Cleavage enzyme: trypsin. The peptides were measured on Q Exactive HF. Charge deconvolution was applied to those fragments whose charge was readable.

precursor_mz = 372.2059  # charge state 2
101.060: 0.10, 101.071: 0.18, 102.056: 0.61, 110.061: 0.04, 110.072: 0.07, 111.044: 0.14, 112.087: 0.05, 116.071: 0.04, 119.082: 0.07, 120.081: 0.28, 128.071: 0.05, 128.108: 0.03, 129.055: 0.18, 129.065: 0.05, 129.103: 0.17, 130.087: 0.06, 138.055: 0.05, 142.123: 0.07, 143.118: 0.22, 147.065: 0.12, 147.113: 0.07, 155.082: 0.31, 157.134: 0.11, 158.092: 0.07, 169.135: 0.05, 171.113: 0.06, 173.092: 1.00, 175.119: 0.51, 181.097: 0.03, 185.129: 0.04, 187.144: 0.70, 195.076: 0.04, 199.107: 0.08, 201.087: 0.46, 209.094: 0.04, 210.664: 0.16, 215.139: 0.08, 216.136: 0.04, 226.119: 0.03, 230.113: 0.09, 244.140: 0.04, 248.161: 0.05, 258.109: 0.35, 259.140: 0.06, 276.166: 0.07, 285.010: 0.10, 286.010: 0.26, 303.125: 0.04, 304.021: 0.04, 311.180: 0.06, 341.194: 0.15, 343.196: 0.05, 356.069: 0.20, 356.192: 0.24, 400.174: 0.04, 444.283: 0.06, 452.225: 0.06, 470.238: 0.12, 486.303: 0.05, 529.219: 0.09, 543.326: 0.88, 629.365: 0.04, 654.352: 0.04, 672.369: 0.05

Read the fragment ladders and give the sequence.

Converting the precursor at m/z 372.2059 (2+) to neutral mass gives 742.397 Da.

Stepping through the y ions from the C-terminus, beginning from water plus a proton (19.018):
y1 175.119: +156.101 = R
y2 276.166: +101.047 = T
y4 486.303: +210.137 = a mass that would fit L/I + P
y5 543.326: +57.023 = G
y6 672.369: +129.043 = E
Last y -> MH+ (whole peptide): 71.04 = A

Stepping through the b ions from the N-terminus, beginning from a proton (1.007):
b2 201.087: +200.080 = a mass that would fit A + E
b3 258.109: +57.022 = G

The steps fix AEG(210.137 Da)TR, where a mass stands for residues that they leave open.

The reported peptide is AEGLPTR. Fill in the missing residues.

210.137 Da is LP, whose residues add up to 210.137.
The whole peptide comes to 742.397 Da, against 742.397 measured.

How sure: 98%
Peaks accounted for: a2+ at 173.09, y5+ at 543.33, imm(E) at 102.06, y1+ at 175.12, b2+ at 201.09, b3+ at 258.11, y3-NH3+ at 356.19, internal-GL-CO at 143.12, a3+ at 230.11, internal-PT at 199.11, y1-NH3+ at 158.09, y2+ at 276.17, y2-NH3+ at 259.14, internal-GL at 171.11, y6+ at 672.37, imm(R-NH3) at 112.09, y4+ at 486.30, y6-H2O+ at 654.35, internal-PT-H2O at 181.10